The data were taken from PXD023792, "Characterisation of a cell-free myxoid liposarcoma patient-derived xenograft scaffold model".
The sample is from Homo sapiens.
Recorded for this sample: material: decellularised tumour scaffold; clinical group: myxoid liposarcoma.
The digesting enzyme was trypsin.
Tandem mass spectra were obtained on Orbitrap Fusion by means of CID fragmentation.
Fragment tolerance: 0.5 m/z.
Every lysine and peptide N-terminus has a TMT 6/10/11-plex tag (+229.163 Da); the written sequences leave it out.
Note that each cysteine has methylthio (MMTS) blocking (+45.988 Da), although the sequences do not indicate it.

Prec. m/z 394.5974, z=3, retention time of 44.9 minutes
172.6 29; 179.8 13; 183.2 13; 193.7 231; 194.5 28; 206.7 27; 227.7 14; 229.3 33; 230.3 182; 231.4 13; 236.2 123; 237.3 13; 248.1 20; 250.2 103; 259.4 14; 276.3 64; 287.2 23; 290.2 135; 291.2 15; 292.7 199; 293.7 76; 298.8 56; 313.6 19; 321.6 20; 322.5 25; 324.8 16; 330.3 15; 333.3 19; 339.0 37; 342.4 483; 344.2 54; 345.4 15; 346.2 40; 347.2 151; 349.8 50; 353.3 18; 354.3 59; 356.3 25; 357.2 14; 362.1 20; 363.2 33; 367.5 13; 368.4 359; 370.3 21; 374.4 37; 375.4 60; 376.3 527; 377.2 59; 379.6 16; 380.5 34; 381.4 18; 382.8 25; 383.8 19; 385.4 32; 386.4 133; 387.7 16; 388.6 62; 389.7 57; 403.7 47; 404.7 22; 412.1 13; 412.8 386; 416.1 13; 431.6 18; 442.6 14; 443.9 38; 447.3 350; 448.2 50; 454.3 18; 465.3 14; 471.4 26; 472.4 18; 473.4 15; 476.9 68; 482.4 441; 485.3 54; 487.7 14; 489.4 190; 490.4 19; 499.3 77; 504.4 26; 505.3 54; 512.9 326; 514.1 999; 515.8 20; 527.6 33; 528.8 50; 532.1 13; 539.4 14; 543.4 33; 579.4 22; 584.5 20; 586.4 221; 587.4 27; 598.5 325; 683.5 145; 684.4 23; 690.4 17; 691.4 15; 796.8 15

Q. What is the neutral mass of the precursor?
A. 1180.770 Da, from (m/z − 1.00728) × 3.

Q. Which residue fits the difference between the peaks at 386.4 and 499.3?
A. The two peaks differ by 112.9; this matches leucine or isoleucine (L/I), residue mass 113.1.

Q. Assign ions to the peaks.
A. y1 376.3, y2 489.4, y4 683.5, y4²⁺ 342.4, b1 287.2, b2 386.4, b2²⁺ 193.7, b3 499.3, b3²⁺ 250.2, b5²⁺ 347.2, b6²⁺ 403.7, y1 13C 377.2, y2 13C 490.4, y4 13C 684.4

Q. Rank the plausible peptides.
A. GVLGHLK (secure)

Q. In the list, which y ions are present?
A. y1, y2 and y4.